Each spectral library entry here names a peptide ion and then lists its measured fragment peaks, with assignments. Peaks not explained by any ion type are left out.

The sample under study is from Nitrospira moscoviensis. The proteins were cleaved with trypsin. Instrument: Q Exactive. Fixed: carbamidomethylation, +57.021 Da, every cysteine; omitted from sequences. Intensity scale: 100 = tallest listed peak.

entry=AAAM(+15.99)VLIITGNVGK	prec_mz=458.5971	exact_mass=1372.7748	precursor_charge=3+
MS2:
115.086  33 "a2", 129.102  40 "y1-H2O", 130.086  15 "y1-NH3", 143.081  45 "b2", 147.112  23 "y1", 186.123  19 "a3",
204.134  61 "y2", 214.118  26 "b3", 273.117  45 "internal TGN", 290.115  20 "internal AAM(+15.99)", 303.203  31 "y3", 318.147  28 "internal AM(+15.99)V",
360.192  13 "internal M(+15.99)VL", 361.151  43 "b4", 372.185  18 "internal TGNV", 389.182  14 "internal AAM(+15.99)V", 396.221  22 "b5-CH4SO", 400.217  14 "y4-NH3",
417.242  17 "y4", 431.229  11 "internal AM(+15.99)VL", 432.229  31 "a5", 460.223  48 "b5", 474.267  43 "y5", 509.304  29 "b6-CH4SO",
545.309  17 "a6", 573.302  29 "b6", 575.311  100 "y6", 688.396  63 "y7"
Confidence: very strong

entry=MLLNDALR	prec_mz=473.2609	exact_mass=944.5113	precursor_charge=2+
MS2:
86.097  100 "imm(L/I)", 87.056  4 "imm(N)", 104.053  19 "imm(M)", 112.087  6 "imm(R-NH3)", 175.118  20 "y1", 217.135  42 "a2",
245.130  14 "b2", 288.202  20 "y2", 359.237  8 "y3", 588.306  11 "y5", 701.389  22 "y6"
Confidence: very strong

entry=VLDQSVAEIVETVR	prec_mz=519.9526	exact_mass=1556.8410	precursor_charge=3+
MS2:
158.091  4 "y1-NH3", 173.091  7 "internal AE-CO", 173.128  6 "internal TV-CO", 175.118  39 "y1", 185.164  35 "a2", 201.086  20 "internal AE",
201.122  14 "internal TV", 213.158  20 "b2", 229.116  18 "internal LD", 244.091  13 "internal DQ", 257.160  10 "y2-NH3", 258.143  8 "internal SVA",
274.186  11 "y2", 300.156  8 "internal VAE", 302.175  6 "y5++", 312.154  6 "internal VET-H2O", 313.113  11 "internal DQS-H2O", 315.166  4 "internal QSV",
328.185  9 "b3", 330.164  5 "internal VET", 331.122  8 "internal DQS", 357.176  4 "internal LDQ", 358.207  5 "y3-NH3", 375.233  44 "y3",
456.244  7 "b4", 486.266  15 "y4-H2O", 504.275  99 "y4", 525.262  17 "b5-H2O", 543.277  9 "b5", 603.343  100 "y5",
624.332  5 "b6-H2O", 713.385  5 "b7", 716.428  26 "y6", 827.459  4 "y7-H2O", 845.470  16 "y7", 916.503  22 "y8"
Confidence: very strong

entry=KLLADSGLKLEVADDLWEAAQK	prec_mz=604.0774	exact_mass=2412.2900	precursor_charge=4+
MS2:
169.132  53 "b3-H2O++", 257.160  26 "y2-H2O", 258.144  84 "y2-NH3", 275.171  24 "y2", 346.208  59 "y3", 355.271  23 "b3",
358.172  33 "y6-NH3++", 387.163  33 "internal WEA", 417.246  85 "y4", 528.276  45 "y5-H2O", 541.335  28 "b5", 546.287  100 "y5",
634.386  34 "b12++", 727.420  40 "b14++", 732.367  89 "y6", 784.923  53 "b15++", 798.469  52 "b8"
Confidence: very strong

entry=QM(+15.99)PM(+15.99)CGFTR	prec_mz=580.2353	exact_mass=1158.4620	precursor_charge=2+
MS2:
112.087  17 "imm(R-NH3)", 175.118  38 "y1", 258.089  25 "b2-H2O", 259.072  18 "b2-NH3", 410.691  34 "y7-CH4SO++", 442.689  32 "y7++",
480.260  20 "y4", 640.284  32 "y5", 820.377  100 "y7-CH4SO"
Confidence: very strong

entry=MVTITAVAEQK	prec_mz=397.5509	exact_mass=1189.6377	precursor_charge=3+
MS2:
84.045  5 "imm(E-H2O)", 84.081  9 "imm(K-NH3)", 86.097  40 "imm(L/I)", 101.071  7 "imm(Q)", 104.053  14 "imm(M)", 129.102  100 "y1-H2O",
130.086  4 "y1-NH3", 147.112  8 "y1", 203.120  6 "a2", 231.115  3 "b2", 257.159  4 "y2-H2O", 258.142  10 "y2-NH3",
275.168  8 "y2", 314.152  6 "b3-H2O", 332.161  5 "b3", 386.201  6 "y3-H2O", 404.210  3 "y3", 475.247  15 "y4",
574.312  3 "y5"
Confidence: very strong